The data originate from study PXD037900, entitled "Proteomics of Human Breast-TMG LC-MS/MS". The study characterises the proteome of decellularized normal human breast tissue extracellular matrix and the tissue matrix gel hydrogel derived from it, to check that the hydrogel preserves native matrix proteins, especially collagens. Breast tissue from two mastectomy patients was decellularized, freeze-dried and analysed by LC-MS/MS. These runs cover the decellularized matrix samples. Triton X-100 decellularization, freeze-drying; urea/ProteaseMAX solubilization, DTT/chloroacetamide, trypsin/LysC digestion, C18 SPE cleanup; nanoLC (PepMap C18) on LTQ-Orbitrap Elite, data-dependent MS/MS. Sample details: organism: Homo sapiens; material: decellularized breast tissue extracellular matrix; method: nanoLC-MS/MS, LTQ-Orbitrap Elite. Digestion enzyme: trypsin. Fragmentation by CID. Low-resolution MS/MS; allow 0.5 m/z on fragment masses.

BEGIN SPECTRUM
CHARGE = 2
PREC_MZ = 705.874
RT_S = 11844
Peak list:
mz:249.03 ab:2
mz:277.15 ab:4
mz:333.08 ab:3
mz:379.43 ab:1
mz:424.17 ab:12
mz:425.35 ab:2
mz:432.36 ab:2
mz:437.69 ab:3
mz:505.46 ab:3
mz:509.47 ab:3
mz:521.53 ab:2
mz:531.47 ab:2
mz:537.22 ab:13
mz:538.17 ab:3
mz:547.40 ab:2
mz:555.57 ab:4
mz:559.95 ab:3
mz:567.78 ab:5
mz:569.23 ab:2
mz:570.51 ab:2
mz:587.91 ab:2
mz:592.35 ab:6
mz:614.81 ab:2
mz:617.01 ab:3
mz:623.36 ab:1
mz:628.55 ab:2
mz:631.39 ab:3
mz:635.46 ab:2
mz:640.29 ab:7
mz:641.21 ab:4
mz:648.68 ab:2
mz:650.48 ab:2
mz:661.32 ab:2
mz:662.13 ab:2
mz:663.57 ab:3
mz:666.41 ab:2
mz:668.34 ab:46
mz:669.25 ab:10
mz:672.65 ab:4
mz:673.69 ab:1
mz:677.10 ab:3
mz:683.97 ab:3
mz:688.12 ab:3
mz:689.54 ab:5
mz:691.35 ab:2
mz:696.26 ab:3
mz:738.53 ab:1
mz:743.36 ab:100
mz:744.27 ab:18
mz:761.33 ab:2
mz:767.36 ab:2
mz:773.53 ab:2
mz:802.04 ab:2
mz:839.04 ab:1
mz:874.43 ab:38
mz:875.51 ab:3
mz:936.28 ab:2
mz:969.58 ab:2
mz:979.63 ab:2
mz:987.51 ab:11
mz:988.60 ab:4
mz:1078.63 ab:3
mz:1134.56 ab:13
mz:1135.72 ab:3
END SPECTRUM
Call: LYFLMPDVVSAR [near certain]
Calculated mass: 1409.7377 Da
Explained intensity: 74%
Backbone bonds with an ion: 5 of 11
Precursor neutral mass: 1409.733 Da
Peak identities:
b2+: 277.15
y3+: 333.08
b3+: 424.17
b3+ M+1: 425.35
y8++: 437.69
b4+: 537.22
b4+ M+1: 538.17
y10++: 567.78
a5+: 640.29
b5+: 668.34
b5+ M+1: 669.25
y7+: 743.36
y7+ M+1: 744.27
y8+: 874.43
y8+ M+1: 875.51
y9-H2O+: 969.58
y9+: 987.51
y9+ M+1: 988.60
b9+: 1078.63
y10+: 1134.56
y10+ M+1: 1135.72